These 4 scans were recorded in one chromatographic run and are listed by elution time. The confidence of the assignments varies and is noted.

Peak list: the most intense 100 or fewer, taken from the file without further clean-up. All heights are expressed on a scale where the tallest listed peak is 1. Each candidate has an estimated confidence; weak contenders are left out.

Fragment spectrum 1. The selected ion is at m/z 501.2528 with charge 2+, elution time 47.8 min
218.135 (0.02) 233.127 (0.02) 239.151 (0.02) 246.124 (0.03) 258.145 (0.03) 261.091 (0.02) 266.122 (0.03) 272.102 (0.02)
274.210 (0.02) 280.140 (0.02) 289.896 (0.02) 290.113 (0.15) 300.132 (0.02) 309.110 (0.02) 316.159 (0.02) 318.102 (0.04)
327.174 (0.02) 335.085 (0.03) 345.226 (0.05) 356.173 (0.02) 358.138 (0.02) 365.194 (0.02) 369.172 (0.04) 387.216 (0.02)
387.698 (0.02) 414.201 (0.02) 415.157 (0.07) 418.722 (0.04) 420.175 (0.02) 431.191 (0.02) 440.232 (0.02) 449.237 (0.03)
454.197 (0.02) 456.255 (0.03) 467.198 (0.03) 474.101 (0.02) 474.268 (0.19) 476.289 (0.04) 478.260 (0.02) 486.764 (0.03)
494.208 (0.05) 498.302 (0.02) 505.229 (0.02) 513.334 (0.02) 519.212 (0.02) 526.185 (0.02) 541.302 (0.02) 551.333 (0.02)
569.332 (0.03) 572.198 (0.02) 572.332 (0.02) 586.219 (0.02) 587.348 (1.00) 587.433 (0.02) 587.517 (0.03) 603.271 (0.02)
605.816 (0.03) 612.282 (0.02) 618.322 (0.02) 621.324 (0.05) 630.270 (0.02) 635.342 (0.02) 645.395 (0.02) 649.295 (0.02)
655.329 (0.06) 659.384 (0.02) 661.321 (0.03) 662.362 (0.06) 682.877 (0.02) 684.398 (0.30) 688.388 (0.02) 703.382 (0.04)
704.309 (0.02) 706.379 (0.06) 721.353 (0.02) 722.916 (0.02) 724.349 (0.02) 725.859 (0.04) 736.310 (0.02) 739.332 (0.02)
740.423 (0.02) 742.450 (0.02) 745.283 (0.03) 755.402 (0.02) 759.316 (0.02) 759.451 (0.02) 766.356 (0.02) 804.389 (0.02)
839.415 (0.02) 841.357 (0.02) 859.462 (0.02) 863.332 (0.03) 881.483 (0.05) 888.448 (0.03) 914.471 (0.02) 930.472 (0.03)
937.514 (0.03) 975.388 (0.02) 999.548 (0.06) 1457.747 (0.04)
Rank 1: DNGQLLGER [more likely than not, 70%]
Observed mass: 1000.491 Da
Peak annotations:
  300.132 int NGQ
  415.157 b4
  456.255 y4-H2O
  474.268 y4
  569.332 y5-H2O
  587.348 y5
  755.402 y7-NH3

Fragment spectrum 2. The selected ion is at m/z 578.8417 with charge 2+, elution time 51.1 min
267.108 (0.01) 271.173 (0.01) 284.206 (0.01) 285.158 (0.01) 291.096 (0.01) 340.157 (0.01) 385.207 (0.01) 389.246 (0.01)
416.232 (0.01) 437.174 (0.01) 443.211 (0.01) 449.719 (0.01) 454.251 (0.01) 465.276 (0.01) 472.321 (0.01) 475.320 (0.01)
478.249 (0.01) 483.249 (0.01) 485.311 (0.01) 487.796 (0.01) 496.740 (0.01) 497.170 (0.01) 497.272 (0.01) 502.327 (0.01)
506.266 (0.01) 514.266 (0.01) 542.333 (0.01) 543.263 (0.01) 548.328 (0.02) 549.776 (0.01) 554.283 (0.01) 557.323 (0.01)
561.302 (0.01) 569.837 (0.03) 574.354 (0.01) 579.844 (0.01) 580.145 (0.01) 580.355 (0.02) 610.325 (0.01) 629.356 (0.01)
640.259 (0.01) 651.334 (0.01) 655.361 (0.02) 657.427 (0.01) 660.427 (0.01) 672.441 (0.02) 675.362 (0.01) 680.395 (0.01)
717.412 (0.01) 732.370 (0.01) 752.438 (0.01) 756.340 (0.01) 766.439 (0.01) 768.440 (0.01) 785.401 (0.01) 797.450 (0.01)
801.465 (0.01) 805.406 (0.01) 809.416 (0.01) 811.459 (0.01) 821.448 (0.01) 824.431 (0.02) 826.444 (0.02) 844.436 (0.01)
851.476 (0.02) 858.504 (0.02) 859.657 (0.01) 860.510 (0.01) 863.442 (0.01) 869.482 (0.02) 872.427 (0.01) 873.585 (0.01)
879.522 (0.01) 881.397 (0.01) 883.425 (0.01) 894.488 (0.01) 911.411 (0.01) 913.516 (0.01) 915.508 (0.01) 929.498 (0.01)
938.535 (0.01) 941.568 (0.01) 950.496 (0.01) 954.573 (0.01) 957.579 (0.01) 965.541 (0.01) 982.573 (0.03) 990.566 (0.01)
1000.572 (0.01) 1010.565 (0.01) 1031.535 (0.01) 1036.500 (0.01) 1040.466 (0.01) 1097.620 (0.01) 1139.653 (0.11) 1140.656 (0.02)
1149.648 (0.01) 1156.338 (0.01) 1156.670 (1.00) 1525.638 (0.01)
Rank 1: RAAGEGLLTLR [highly likely, 90%]
Modified residues: none | Cleavages seen: 8 of 10 | Observed mass: 1155.669 Da
Peak annotations:
  271.173 y2-NH3
  389.246 y3
  465.276 y9(2+)
  485.311 y4-NH3
  502.327 y4
  569.837 precursor-H2O(2+)
  655.361 b7
  672.441 y6
  768.440 b8
  851.476 b9-H2O
  858.504 y8
  869.482 b9
  954.573 a10
  965.541 b10-NH3
  982.573 b10
  1000.572 y10

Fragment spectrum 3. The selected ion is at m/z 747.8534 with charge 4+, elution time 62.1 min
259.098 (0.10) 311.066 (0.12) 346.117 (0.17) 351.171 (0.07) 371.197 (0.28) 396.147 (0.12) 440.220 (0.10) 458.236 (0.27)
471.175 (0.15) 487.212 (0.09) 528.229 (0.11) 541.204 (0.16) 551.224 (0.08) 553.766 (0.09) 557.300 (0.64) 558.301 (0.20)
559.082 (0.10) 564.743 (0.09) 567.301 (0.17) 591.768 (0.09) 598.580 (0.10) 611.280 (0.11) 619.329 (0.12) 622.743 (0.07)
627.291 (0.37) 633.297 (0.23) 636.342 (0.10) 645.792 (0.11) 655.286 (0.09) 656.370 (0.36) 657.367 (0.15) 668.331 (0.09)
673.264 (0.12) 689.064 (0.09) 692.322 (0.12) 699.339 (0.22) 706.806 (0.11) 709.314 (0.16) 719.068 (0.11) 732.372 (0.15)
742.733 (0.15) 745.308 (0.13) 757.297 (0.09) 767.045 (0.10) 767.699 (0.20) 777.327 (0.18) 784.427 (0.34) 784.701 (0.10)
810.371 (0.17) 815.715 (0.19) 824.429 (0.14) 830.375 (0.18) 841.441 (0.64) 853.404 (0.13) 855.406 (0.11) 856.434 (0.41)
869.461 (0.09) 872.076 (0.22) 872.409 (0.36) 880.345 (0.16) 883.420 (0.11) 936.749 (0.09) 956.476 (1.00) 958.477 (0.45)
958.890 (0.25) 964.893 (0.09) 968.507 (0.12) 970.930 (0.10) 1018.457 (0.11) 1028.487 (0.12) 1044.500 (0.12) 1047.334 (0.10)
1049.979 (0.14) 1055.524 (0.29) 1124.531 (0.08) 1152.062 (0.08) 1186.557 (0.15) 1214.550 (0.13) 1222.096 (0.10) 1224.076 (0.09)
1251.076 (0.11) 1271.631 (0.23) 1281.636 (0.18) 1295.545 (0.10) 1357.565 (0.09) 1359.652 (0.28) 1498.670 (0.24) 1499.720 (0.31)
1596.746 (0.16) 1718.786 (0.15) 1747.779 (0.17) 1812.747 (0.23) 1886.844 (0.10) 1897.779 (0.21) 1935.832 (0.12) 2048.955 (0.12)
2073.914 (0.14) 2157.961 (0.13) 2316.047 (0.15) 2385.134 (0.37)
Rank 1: EASSGGGGSSSNFHINVEESVDGQVVSSHK [highly likely, 90%]
Modified residues: none | Cleavages seen: 13 of 29 | Observed mass: 2987.384 Da
Peak annotations:
  371.197 y3
  440.220 y4-H2O
  458.236 y4
  471.175 b6-H2O
  557.300 y5
  558.301 y5+i
  622.743 b14-H2O(2+)
  656.370 y6
  692.322 y13-NH3(2+)
  745.308 b16(2+)
  767.045 y21(3+)
  784.427 y7
  824.429 y8-NH3
  841.441 y8
  855.406 y16-NH3(2+)
  872.076 y26(3+)
  872.409 y26(3+)+i
  956.476 y9
  958.890 b20-NH3(2+)
  1055.524 y10
  1222.096 y23(2+)
  1271.631 y12
  1357.565 b15-H2O
  1499.720 y14
  1596.746 y15-NH3

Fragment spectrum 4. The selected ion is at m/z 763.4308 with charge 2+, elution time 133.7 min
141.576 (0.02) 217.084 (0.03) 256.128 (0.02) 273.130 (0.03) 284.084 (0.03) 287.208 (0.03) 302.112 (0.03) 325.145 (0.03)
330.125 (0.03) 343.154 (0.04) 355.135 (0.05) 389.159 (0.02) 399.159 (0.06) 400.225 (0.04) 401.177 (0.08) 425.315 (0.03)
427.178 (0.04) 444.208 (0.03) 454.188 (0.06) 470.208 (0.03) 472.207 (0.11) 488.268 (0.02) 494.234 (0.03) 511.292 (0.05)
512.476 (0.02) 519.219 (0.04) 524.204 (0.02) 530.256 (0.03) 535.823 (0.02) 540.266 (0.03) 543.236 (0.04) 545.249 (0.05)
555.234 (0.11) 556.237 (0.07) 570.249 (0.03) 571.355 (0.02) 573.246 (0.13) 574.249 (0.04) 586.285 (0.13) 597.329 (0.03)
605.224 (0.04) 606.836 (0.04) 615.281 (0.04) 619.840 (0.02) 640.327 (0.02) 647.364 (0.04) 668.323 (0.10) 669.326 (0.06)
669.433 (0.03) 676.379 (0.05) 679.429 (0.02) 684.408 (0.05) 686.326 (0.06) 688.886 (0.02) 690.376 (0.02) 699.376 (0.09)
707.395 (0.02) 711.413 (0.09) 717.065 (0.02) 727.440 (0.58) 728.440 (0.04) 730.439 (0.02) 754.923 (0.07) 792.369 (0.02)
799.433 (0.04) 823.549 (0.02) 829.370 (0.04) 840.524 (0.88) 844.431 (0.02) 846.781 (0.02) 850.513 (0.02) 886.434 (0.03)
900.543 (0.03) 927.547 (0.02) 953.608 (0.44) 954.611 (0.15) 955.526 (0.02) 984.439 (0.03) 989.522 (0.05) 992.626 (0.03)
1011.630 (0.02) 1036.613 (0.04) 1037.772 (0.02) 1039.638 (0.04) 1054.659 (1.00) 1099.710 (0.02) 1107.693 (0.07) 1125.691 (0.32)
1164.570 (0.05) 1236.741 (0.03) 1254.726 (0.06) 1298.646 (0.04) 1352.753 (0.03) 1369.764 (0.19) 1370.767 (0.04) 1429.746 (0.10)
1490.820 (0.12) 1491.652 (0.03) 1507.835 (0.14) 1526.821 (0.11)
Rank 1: M[Oxidation]APWALLSPGVLVR [highly likely, 90%]
Modified residues: oxidation on M1 | Cleavages seen: 4 of 13 | Observed mass: 1524.847 Da
Peak annotations:
  545.249 a5
  555.234 b5-H2O
  556.237 b5-H2O+i
  573.246 b5
  574.249 b5+i
  668.323 b6-H2O
  669.326 b6-H2O+i
  686.326 b6
  727.440 y7
  728.440 y7+i
  754.923 precursor-NH3(2+)
  840.524 y8
  886.434 b8
  953.608 y9
  954.611 y9+i

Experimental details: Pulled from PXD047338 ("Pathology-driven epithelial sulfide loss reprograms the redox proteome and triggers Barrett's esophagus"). In terms of species, the sample is from Homo sapiens. Conditions of this sample: material: esophageal biopsy. The sample was digested using trypsin. Note that the instrument was timsTOF Pro 2.